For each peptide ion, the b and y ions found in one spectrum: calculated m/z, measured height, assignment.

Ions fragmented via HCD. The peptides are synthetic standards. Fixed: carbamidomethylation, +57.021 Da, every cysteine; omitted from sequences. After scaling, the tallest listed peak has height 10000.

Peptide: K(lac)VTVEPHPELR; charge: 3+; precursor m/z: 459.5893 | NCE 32
175.119 : 9028 (y_1)
201.123 : 7773 (b_3 2+)
209.126 : 365 (y_3 2+)
257.653 : 733 (y_4 2+)
288.203 : 3674 (y_2)
300.192 : 2306 (b_2)
326.182 : 1832 (y_5 2+)
374.709 : 6157 (y_6 2+)
401.239 : 1252 (b_3)
417.246 : 333 (y_3)
439.230 : 917 (y_7 2+)
488.764 : 927 (y_8 2+)
514.298 : 10000 (y_4)
539.288 : 3442 (y_9 2+)
545.282 : 1545 (b_9 2+)
588.822 : 1703 (y_10 2+)
629.350 : 699 (b_5)
651.357 : 696 (y_5)
748.410 : 6548 (y_6)
863.462 : 203 (b_7)
877.453 : 952 (y_7)
976.521 : 112 (y_8)

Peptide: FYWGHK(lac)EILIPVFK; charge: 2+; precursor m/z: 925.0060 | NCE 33
147.113 : 1663 (y_1)
294.181 : 6885 (y_2)
311.139 : 563 (b_2)
393.250 : 738 (y_3)
490.302 : 10000 (y_4)
497.218 : 77 (b_3)
510.732 : 384 (b_7 2+)
554.240 : 357 (b_4)
567.274 : 574 (b_8 2+)
603.386 : 732 (y_5)
623.816 : 355 (b_9 2+)
648.390 : 907 (y_10 2+)
676.900 : 504 (y_11 2+)
691.299 : 1095 (b_5)
716.471 : 366 (y_6)
769.940 : 710 (y_12 2+)
829.555 : 286 (y_7)
851.472 : 339 (y_13 2+)
851.953 : 107 (b_13 2+)
891.415 : 2008 (b_6)
958.597 : 723 (y_8)
1020.457 : 3704 (b_7)
1133.542 : 4631 (b_8)
1158.713 : 682 (y_9)
1246.625 : 5332 (b_9)
1295.772 : 288 (y_10)
1352.794 : 602 (y_11)
1359.710 : 3022 (b_10)
1538.873 : 176 (y_12)
1555.831 : 134 (b_12)

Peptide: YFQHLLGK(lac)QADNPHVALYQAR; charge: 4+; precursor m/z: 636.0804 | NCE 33
175.119 : 1499 (y_1)
246.156 : 596 (y_2)
311.139 : 631 (b_2)
345.174 : 131 (b_5 2+)
361.203 : 287 (y_6 2+)
374.215 : 845 (y_3)
439.198 : 487 (b_3)
479.267 : 2428 (y_8 2+)
527.793 : 4463 (y_9 2+)
530.285 : 454 (b_8 2+)
537.278 : 2419 (y_4)
561.625 : 264 (y_14 3+)
576.257 : 1978 (b_4)
584.815 : 638 (y_10 2+)
594.314 : 193 (b_9 2+)
642.328 : 1769 (y_11 2+)
650.362 : 2939 (y_5)
677.847 : 4580 (y_12 2+)
689.341 : 4043 (b_5)
701.708 : 928 (y_18 3+)
721.399 : 10000 (y_6)
741.876 : 2386 (y_13 2+)
744.394 : 187 (y_19 3+)
793.417 : 537 (y_20 3+)
802.425 : 2769 (b_6)
820.468 : 6963 (y_7)
841.934 : 559 (y_14 2+)
859.446 : 2095 (b_7)
870.445 : 2681 (y_15 2+)
926.987 : 1433 (y_16 2+)
946.476 : 435 (b_16 2+)
957.526 : 2300 (y_8)
983.529 : 754 (y_17 2+)
1052.058 : 371 (y_18 2+)
1054.579 : 5132 (y_9)
1059.562 : 1299 (b_8)
1168.622 : 788 (y_10)
1283.649 : 760 (y_11)
1354.686 : 584 (y_12)
1482.745 : 222 (y_13)

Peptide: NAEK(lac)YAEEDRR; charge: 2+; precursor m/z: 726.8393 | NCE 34
175.119 : 5103 (y_1)
186.087 : 3496 (b_2)
315.130 : 2644 (b_3)
331.220 : 10000 (y_2)
352.670 : 107 (y_5 2+)
388.188 : 238 (y_6 2+)
446.247 : 786 (y_3)
469.720 : 670 (y_7 2+)
515.246 : 3167 (b_4)
569.778 : 4216 (y_8 2+)
575.290 : 1006 (y_4)
634.299 : 2036 (y_9 2+)
639.784 : 219 (b_10 2+)
669.818 : 1984 (y_10 2+)
678.309 : 1074 (b_5)
704.332 : 686 (y_5)
749.346 : 641 (b_6)
775.369 : 976 (y_6)
878.389 : 1268 (b_7)
938.433 : 1360 (y_7)
1007.432 : 243 (b_8)
1138.549 : 594 (y_8)
1267.591 : 435 (y_9)
1278.560 : 1111 (b_10)

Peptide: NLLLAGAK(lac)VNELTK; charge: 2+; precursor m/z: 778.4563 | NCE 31
147.113 : 2893 (y_1)
228.134 : 10000 (b_2)
248.160 : 485 (y_2)
341.218 : 9741 (b_3)
361.245 : 903 (y_3)
454.302 : 1356 (b_4)
490.287 : 955 (y_4)
525.340 : 149 (b_5)
582.361 : 303 (b_6)
604.330 : 1718 (y_5)
608.351 : 1022 (y_11 2+)
653.398 : 829 (b_7)
703.398 : 2012 (y_6)
705.404 : 255 (b_13 2+)
903.515 : 1603 (y_7)
974.552 : 161 (y_8)
1031.573 : 7417 (y_9)
1102.610 : 7593 (y_10)
1215.694 : 4026 (y_11)
1328.778 : 1598 (y_12)

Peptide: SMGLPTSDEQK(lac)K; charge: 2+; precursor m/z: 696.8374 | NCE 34
147.113 : 1190 (y_1)
219.080 : 2686 (b_2)
276.101 : 8032 (b_3)
347.229 : 613 (y_2)
389.185 : 341 (b_4)
475.287 : 376 (y_3)
502.748 : 2004 (y_8 2+)
559.290 : 127 (y_9 2+)
604.330 : 701 (y_4)
653.321 : 501 (y_11 2+)
719.357 : 420 (y_5)
806.389 : 1416 (y_6)
907.437 : 987 (y_7)
1004.490 : 10000 (y_8)
1117.573 : 127 (y_9)
1174.595 : 814 (y_10)

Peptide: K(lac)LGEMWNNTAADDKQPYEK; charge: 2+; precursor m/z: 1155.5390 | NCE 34
147.113 : 944 (y_1)
276.155 : 1630 (y_2)
314.207 : 2456 (b_2)
371.229 : 2107 (b_3)
439.219 : 1158 (y_3)
500.271 : 2522 (b_4)
536.271 : 10000 (y_4)
792.425 : 819 (y_6)
907.452 : 1199 (y_7)
1022.479 : 1035 (y_8)
1093.516 : 1333 (y_9)
1164.553 : 1720 (y_10)
1265.601 : 1094 (y_11)
1379.644 : 1028 (y_12)

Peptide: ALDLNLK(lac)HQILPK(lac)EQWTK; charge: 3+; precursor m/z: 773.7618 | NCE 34
147.113 : 490 (y_1)
185.128 : 2173 (b_2)
248.160 : 807 (y_2)
300.155 : 2971 (b_3)
413.239 : 277 (b_4)
434.240 : 898 (y_3)
489.274 : 130 (b_8 2+)
494.759 : 2471 (y_7 2+)
527.282 : 480 (b_5)
553.304 : 512 (b_9 2+)
562.298 : 756 (y_4)
609.846 : 190 (b_10 2+)
640.366 : 280 (b_6)
691.341 : 1190 (y_5)
740.401 : 681 (y_11 2+)
840.459 : 492 (y_12 2+)
840.483 : 492 (b_7)
879.493 : 85 (b_14 2+)
891.457 : 587 (y_6)
897.001 : 153 (y_13 2+)
954.023 : 477 (y_14 2+)
977.541 : 687 (b_8)
988.510 : 10000 (y_7)
1010.565 : 464 (y_15 2+)
1036.562 : 125 (b_16 2+)
1068.078 : 1045 (y_16 2+)
1101.594 : 2360 (y_8)
1105.600 : 1790 (b_9)
1214.678 : 784 (y_9)
1218.684 : 1371 (b_10)
1331.768 : 500 (b_11)
1342.737 : 552 (y_10)
1479.795 : 844 (y_11)
1679.911 : 144 (y_12)

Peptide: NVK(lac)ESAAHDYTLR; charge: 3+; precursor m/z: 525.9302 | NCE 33
175.119 : 5786 (y_1)
214.119 : 2013 (b_2)
288.203 : 659 (y_2)
389.251 : 1404 (y_3)
402.704 : 4233 (y_6 2+)
414.235 : 1335 (b_3)
438.222 : 1935 (y_7 2+)
455.225 : 780 (b_8 2+)
473.741 : 1669 (y_8 2+)
517.257 : 5874 (y_9 2+)
552.314 : 5303 (y_4)
581.778 : 4873 (y_10 2+)
630.309 : 274 (b_5)
667.341 : 7129 (y_5)
681.836 : 10000 (y_11 2+)
731.370 : 282 (y_12 2+)
804.400 : 6245 (y_6)
875.437 : 4878 (y_7)
946.474 : 4099 (y_8)
1033.506 : 7134 (y_9)
1162.549 : 2529 (y_10)

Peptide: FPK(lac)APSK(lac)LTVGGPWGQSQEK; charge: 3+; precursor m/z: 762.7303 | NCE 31
147.113 : 6958 (y_1)
245.128 : 4307 (b_2)
276.155 : 821 (y_2)
404.214 : 1153 (y_3)
445.245 : 1899 (b_3)
480.233 : 3894 (y_8 2+)
491.246 : 4373 (y_4)
508.743 : 1046 (y_9 2+)
516.282 : 2296 (b_4)
537.254 : 1506 (y_10 2+)
557.811 : 3831 (b_9 2+)
613.334 : 2209 (b_5)
619.305 : 479 (y_5)
635.856 : 1219 (b_11 2+)
676.326 : 3542 (y_6)
700.366 : 2200 (b_6)
837.428 : 604 (y_15 2+)
862.405 : 1599 (y_7)
900.483 : 4963 (b_7)
959.458 : 8057 (y_8)
1013.567 : 1044 (b_8)
1016.480 : 2815 (y_9)
1021.531 : 573 (y_18 2+)
1070.058 : 350 (y_19 2+)
1073.501 : 10000 (y_10)
1172.569 : 4358 (y_11)
1327.726 : 181 (b_12)
1386.701 : 506 (y_13)

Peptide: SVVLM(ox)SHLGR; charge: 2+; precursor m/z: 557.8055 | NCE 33
175.119 : 1199 (y_1)
187.108 : 10000 (b_2)
232.140 : 2183 (y_2)
285.161 : 167 (y_5 2+)
286.176 : 5752 (b_3)
345.224 : 1677 (y_3)
358.679 : 1869 (y_6 2+)
399.260 : 724 (b_4)
415.221 : 5381 (y_7 2+)
464.755 : 5391 (y_8 2+)
482.283 : 2028 (y_4)
514.289 : 470 (y_9 2+)
569.315 : 6826 (y_5)
716.351 : 6621 (y_6)
770.387 : 197 (b_7)
829.435 : 7451 (y_7)
883.471 : 389 (b_8)
928.503 : 4836 (y_8)

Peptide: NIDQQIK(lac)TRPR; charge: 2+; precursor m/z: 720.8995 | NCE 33
175.119 : 1538 (y_1)
228.134 : 1533 (b_2)
272.172 : 1736 (y_2)
343.161 : 558 (b_3)
428.273 : 185 (y_3)
471.220 : 548 (b_4)
485.793 : 380 (y_7 2+)
529.320 : 486 (y_4)
549.823 : 10000 (y_8 2+)
599.278 : 696 (b_5)
607.336 : 2065 (y_9 2+)
663.878 : 589 (y_10 2+)
729.437 : 641 (y_5)
842.521 : 499 (y_6)
970.579 : 380 (y_7)
1098.638 : 229 (y_8)
1169.627 : 948 (b_9)
1213.665 : 688 (y_9)
1266.680 : 156 (b_10)